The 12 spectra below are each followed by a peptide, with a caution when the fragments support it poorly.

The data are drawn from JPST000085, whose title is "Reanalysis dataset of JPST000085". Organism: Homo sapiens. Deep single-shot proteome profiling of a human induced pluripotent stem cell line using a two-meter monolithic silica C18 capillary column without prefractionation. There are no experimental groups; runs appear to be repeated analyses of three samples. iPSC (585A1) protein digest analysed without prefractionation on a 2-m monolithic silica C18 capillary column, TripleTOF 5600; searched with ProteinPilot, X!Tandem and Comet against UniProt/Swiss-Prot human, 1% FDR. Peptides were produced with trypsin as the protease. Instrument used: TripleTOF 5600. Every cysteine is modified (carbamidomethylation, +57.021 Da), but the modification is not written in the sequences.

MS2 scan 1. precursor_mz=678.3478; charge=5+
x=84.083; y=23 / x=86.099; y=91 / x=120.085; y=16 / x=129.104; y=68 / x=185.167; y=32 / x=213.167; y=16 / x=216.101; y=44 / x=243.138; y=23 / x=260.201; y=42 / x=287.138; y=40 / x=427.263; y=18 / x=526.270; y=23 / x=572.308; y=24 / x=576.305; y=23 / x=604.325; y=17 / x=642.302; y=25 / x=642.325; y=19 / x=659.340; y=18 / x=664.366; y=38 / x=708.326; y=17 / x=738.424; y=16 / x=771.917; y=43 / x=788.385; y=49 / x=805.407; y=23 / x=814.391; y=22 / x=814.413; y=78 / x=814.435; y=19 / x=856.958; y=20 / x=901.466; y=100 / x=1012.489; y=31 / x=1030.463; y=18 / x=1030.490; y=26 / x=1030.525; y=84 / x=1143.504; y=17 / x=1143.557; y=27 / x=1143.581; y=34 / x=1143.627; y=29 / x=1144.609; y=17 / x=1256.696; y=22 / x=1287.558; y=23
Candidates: {"MGELWLSRGEHRMGIQHLGNALLVCEQPR": 0.60}
Assigned peaks:
immonium L/I 86.099
y(6) 788.385
y(7) 901.466
b(9)-18 1012.489
b(9) 1030.525
b(20)-17^2 1143.557

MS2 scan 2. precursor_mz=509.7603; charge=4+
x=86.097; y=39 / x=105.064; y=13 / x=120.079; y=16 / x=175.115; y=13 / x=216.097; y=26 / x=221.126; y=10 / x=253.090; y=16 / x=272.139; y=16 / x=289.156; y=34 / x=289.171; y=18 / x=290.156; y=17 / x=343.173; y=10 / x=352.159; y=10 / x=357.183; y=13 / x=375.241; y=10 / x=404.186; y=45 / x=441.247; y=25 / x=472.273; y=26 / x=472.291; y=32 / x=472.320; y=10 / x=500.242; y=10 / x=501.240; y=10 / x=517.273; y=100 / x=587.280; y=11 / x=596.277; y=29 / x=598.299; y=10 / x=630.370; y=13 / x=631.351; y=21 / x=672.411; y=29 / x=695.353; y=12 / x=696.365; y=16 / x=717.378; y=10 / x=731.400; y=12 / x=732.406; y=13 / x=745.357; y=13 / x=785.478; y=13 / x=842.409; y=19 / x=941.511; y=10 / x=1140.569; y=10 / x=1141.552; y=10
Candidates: {"SQPFVDHVFTFTILDNR": 0.90}
Formula: C94H138N24O27; Matched intensity: 47%; Order not fixed by the main ion series: S1-Q2, P3-F11, T12-I13
Assigned peaks:
immonium L/I 86.097
immonium F 120.079
y(1) 175.115
b(2) 216.097
internal DH 253.090
y(2)-17 272.139
y(2) 289.156
internal VDH 352.159
y(3) 404.186
y(4)-17 500.242
y(4) 517.273
internal PFVDH 596.277
y(6) 731.400

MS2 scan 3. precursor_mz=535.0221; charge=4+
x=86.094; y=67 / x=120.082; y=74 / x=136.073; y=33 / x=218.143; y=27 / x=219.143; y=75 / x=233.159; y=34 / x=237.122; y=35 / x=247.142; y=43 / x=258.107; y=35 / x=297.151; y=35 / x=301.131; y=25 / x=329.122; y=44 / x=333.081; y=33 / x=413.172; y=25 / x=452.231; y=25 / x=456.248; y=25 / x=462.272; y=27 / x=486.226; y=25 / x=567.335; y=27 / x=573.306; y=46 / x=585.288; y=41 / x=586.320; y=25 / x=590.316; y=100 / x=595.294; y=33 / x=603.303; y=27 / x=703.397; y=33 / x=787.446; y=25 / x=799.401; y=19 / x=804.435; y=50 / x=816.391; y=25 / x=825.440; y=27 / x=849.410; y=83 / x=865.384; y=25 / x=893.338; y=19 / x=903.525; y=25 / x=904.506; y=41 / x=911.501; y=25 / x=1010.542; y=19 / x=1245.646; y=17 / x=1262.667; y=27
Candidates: {"VSCLDTCGDLLVTLQSLSR": 0.90}
Formula: C88H153N25O32S2; Matched intensity: 32%; Order not fixed by the main ion series: V1-G8, D9-L11, S16-R19
Assigned peaks:
immonium L/I 86.094
b(3)-18 329.122
internal CGD 333.081
y(4) 462.272
y(5)-17 573.306
y(5) 590.316
y(6) 703.397
y(7)-17 787.446
y(7) 804.435
b(8) 893.338
y(8) 903.525

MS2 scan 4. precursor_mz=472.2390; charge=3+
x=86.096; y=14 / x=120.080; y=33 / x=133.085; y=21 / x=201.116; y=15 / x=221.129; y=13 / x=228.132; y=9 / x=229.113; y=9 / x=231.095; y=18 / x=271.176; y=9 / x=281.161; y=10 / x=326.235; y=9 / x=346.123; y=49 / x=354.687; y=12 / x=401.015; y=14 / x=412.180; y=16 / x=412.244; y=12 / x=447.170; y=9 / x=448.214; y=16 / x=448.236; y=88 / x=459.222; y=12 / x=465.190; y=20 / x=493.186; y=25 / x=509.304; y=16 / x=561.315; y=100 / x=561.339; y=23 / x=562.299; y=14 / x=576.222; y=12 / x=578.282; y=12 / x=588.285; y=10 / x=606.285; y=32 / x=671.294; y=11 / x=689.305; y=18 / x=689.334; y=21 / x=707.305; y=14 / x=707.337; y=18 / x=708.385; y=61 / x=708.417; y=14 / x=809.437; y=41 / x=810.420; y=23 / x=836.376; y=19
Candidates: {"TEDFLTFLCLR": 0.99}
Formula: C64H99N15O19S; Matched intensity: 61%; Order not fixed by the main ion series: T1-E2, C9-R11
Assigned peaks:
immonium L/I 86.096
immonium F 120.080
b(2) 231.095
y(2)-17 271.176
y(4)^2 281.161
b(3) 346.123
y(3) 448.236
b(4) 493.186
y(4) 561.315
a(5) 578.282
b(5) 606.285
b(6)-18 689.305
b(6) 707.337
y(5) 708.385
y(6) 809.437
b(7)-18 836.376

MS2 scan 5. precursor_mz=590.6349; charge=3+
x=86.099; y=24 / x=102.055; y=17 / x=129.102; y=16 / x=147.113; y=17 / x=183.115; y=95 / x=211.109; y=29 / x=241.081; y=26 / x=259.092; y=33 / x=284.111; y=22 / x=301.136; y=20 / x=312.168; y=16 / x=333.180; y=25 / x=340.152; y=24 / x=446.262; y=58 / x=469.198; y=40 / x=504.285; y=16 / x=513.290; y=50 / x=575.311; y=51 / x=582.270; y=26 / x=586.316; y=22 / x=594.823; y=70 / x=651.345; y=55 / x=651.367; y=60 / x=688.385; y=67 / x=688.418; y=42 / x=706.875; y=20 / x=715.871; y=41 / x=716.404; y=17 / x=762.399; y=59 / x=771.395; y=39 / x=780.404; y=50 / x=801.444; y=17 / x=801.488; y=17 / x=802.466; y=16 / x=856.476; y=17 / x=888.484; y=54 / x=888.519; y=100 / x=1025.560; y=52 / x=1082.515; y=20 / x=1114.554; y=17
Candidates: {"[Gln->pyro-Glu]-QVEELYHSLLELGEK": 0.99}
Formula: C80H124N18O27; Matched intensity: 73%; Order not fixed by the main ion series: Q1-V2, S8-L9, G13-E14
Assigned peaks:
immonium L/I 86.099
immonium E 102.055
y(1)-18 129.102
y(1) 147.113
a(2) 183.115
b(2) 211.109
internal EE-18 241.081
internal EE 259.092
y(3) 333.180
b(3) 340.152
y(4) 446.262
b(4) 469.198
y(9)-18^2 504.285
y(9)^2 513.290
y(5) 575.311
b(5) 582.270
y(10)^2 594.823
y(11)^2 651.367
y(6) 688.385
y(12)-18^2 706.875
y(12)^2 715.871
y(13)-18^2 771.395
y(13)^2 780.404
y(8) 888.519
y(9) 1025.560
b(9) 1082.515

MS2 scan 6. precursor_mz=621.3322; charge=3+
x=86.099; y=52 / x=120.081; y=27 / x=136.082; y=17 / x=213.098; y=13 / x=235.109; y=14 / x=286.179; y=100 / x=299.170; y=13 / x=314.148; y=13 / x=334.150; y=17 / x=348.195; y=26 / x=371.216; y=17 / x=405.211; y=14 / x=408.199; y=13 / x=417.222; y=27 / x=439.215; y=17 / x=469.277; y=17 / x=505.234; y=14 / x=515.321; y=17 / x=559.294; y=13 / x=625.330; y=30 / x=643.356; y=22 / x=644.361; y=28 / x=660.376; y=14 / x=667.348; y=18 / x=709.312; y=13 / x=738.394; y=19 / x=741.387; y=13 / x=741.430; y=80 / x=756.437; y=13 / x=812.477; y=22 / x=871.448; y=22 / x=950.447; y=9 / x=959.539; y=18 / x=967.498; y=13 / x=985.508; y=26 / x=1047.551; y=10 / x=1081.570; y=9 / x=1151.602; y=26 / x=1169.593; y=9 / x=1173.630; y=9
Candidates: {"QVLSNTLDNIAYIMPGL": 0.90}
Formula: C83H136N20O26S; Matched intensity: 44%; Order not fixed by the main ion series: Q1-T6, I10-I13, P15-L17
Assigned peaks:
immonium L/I 86.099
y(3) 286.179
internal IAY 348.195
internal YIM 408.199
y(4) 417.222
b(6)-18 625.330
b(6) 643.356
b(7) 756.437
b(8) 871.448
b(9)-18 967.498
b(9) 985.508
b(10)-17 1081.570
b(11)-18 1151.602

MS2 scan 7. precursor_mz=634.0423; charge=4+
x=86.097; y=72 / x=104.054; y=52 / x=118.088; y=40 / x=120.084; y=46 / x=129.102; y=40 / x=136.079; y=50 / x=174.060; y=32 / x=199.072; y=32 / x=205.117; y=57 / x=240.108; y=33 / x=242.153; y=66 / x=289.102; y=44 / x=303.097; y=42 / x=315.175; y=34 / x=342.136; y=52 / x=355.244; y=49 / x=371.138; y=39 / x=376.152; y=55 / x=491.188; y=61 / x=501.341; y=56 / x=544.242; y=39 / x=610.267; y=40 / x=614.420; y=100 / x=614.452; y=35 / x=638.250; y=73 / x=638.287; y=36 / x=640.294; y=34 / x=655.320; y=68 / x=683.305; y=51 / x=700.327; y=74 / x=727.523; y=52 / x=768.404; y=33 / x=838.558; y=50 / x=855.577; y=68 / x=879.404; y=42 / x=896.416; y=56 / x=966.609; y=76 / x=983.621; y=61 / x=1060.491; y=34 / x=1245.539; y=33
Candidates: {"DTAQQGVVNFPYDDFIQCVMSV": 0.60}
Assigned peaks:
immonium L/I 86.097
immonium M 104.054
y(1) 118.088
b(2)-18 199.072
y(2) 205.117
internal PYD 376.152
b(5) 544.242
internal PYDDF 638.250
b(7)-17 683.305
b(7) 700.327
b(9)-17 896.416
b(10) 1060.491

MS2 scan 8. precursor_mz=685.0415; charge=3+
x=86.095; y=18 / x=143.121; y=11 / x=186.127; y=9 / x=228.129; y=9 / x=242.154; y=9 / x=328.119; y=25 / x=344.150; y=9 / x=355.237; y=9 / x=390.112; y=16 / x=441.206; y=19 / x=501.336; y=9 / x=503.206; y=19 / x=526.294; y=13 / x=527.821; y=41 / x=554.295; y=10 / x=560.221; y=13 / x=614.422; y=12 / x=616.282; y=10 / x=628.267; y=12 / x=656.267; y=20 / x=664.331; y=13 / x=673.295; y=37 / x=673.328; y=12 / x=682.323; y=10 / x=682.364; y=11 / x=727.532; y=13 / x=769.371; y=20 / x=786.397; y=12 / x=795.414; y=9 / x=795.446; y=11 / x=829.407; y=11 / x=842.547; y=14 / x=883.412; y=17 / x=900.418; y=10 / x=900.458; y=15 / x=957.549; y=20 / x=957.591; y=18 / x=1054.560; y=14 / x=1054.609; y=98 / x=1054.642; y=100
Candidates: {"AVCDNLLNVPDDILQLLK": 0.90}
Formula: C90H153N23O29S; Matched intensity: 41%; Order not fixed by the main ion series: A1-N5, L7-N8, D12-I13, Q15-K18
Assigned peaks:
immonium L/I 86.095
y(4) 501.336
y(9)^2 527.821
b(5) 560.221
y(5) 614.422
b(6)-17 656.267
b(6) 673.295
y(7) 842.547
b(8)-17 883.412
b(8) 900.418
y(8) 957.549
y(9) 1054.609

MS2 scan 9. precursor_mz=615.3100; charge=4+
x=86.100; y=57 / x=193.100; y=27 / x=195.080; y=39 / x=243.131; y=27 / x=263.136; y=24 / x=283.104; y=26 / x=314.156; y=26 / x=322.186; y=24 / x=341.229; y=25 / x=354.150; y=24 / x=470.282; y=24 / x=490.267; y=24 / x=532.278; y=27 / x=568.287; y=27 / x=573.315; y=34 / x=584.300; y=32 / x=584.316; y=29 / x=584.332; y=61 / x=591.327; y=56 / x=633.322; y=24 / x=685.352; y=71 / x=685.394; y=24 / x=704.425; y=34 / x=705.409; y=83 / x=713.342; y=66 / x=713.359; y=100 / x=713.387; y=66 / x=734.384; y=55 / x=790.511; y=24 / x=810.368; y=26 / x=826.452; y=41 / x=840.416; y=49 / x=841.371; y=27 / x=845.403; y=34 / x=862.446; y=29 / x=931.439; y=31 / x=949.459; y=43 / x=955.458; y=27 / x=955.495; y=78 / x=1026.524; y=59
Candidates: {"RALENELEAAQGNLSQTTQEQK": 0.90}
Formula: C100H168N32O40; Matched intensity: 32%; Order not fixed by the main ion series: R1-L3, E4-N5, A10-L14, S15-T17, Q19-K22
Assigned peaks:
b(3) 341.229
y(4) 532.278
b(5) 584.316
y(5) 633.322
b(6) 713.359
b(7) 826.452
y(7)-17 845.403
y(8)-18 931.439
y(8) 949.459
b(18)-17^2 955.458
b(8) 955.495
b(9) 1026.524

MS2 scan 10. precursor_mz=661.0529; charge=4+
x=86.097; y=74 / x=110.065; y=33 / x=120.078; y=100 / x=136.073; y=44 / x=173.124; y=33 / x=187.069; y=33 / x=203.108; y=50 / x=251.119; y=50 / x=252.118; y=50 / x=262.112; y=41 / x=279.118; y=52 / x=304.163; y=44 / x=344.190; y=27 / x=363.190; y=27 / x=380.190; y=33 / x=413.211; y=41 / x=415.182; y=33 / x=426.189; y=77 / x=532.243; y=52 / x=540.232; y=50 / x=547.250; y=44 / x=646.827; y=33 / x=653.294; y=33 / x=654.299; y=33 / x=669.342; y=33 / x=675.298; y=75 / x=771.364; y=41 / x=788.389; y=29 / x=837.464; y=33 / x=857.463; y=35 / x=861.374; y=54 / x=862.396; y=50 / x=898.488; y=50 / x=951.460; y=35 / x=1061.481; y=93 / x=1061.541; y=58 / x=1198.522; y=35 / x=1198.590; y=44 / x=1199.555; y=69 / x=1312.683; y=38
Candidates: {"FMFNIADGGFTELHSLWQNEER": 0.90}
Formula: C119H169N31O36S; Matched intensity: 41%; Order not fixed by the main ion series: F1-M2, I5-F10, T11-H14, S15-L16, N19-E20, E21-R22
Assigned peaks:
immonium L/I 86.097
immonium F 120.078
a(2) 251.119
b(2) 279.118
y(2) 304.163
b(3) 426.189
b(4) 540.232
y(4) 547.250
y(5) 675.298
y(12)^2 771.364
y(6) 861.374
y(8) 1061.481

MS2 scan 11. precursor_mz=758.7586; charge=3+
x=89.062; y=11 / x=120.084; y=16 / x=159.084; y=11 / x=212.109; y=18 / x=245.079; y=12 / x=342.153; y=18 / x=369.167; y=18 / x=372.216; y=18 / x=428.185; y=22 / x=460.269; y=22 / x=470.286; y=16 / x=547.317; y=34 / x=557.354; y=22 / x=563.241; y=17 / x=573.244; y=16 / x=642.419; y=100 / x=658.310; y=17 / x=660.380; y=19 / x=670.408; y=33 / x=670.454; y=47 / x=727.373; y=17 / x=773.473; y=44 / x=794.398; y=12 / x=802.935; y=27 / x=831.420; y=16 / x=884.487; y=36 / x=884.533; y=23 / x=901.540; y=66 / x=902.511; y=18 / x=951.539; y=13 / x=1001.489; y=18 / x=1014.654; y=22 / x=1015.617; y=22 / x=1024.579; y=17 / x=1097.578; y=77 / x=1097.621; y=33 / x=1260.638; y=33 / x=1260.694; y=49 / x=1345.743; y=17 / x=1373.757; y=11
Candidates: {"RSLLSIPNTDYIQLLSEIAK": 0.90}
Formula: C102H172N26O32; Matched intensity: 33%; Order not fixed by the main ion series: R1-I6, P7-D10, E17-K20
Assigned peaks:
y(4) 460.269
y(5) 547.317
y(6) 660.380
y(7) 773.473
y(14)^2 802.935
y(8) 901.540
b(10) 1097.578
b(11) 1260.638
a(12) 1345.743
b(12) 1373.757

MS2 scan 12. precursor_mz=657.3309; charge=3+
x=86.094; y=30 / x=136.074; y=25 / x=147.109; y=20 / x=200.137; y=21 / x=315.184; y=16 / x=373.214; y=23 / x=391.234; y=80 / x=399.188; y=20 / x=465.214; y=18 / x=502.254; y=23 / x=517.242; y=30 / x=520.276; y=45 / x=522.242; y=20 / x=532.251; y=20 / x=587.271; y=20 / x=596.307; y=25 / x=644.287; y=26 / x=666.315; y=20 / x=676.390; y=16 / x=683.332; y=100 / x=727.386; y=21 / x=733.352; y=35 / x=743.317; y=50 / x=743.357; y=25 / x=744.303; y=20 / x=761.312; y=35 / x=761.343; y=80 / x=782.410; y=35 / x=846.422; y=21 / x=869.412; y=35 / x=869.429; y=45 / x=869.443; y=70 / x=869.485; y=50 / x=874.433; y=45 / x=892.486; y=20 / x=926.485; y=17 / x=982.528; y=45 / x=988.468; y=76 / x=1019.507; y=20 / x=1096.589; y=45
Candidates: {"RETEASSINLSVYEPFK": 0.99}
Formula: C87H136N22O30; Matched intensity: 51%; Order not fixed by the main ion series: R1-A5, P15-K17
Assigned peaks:
immonium L/I 86.094
immonium Y 136.074
y(3) 391.234
y(4) 520.276
b(5) 587.271
y(5)-17 666.315
y(5) 683.332
a(7) 733.352
b(7) 761.343
y(6) 782.410
y(7) 869.443
b(8) 874.433
y(8) 982.528
b(9) 988.468